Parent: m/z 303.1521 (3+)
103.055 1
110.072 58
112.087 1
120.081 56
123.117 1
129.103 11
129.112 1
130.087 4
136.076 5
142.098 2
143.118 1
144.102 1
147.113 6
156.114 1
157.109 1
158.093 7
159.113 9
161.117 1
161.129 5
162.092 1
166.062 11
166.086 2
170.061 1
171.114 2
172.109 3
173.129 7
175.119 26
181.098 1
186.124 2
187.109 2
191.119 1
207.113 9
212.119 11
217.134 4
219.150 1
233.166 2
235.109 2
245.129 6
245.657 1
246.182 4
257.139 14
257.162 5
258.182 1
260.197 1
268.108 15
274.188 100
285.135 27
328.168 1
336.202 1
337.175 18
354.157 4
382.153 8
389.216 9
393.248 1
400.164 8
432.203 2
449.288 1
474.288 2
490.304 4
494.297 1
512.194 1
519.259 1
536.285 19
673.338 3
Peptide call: SFHFDVR (prob. 99%)
Monoisotopic mass: 906.4348 Da | Mass error: -0.4 ppm | Cleavages seen: 5 of 6 | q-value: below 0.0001 | Source protein: Large ribosomal subunit protein uL11m (mrpl19, Q7RX40) | Organism: Neurospora crassa | Order taken from the database: S1-F2
What each peak is:
imm. H: 110.072
imm. R-NH3: 112.087
imm. F: 120.081
y1-H2O: 157.109
y1-NH3: 158.093
y1: 175.119
a2: 207.113
b2: 235.109
internal FH-CO: 257.139
y2-NH3: 257.162
y2: 274.188
internal FH: 285.135
y5-H2O(2+): 328.168
y5(2+): 337.175
b3-H2O: 354.157
y3: 389.216
internal HFD: 400.164
internal FHF: 432.203
y4-NH3: 519.259
y4: 536.285
y5: 673.338

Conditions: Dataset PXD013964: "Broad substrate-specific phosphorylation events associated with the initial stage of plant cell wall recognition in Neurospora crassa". Species of origin: Neurospora crassa. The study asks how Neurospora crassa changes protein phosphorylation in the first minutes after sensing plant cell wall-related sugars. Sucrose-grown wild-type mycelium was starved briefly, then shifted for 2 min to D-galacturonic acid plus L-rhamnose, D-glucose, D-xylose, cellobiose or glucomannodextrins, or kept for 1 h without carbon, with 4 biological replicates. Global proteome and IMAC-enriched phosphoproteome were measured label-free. Sample conditions: strain: FGSC 2489; genotype: wild type; medium: Vogel's salts, pre-grown on 2% sucrose; treatment: cellobiose; dose: 0.5%; time: 2 minute. Protease: trypsin. The instrument used was Q Exactive.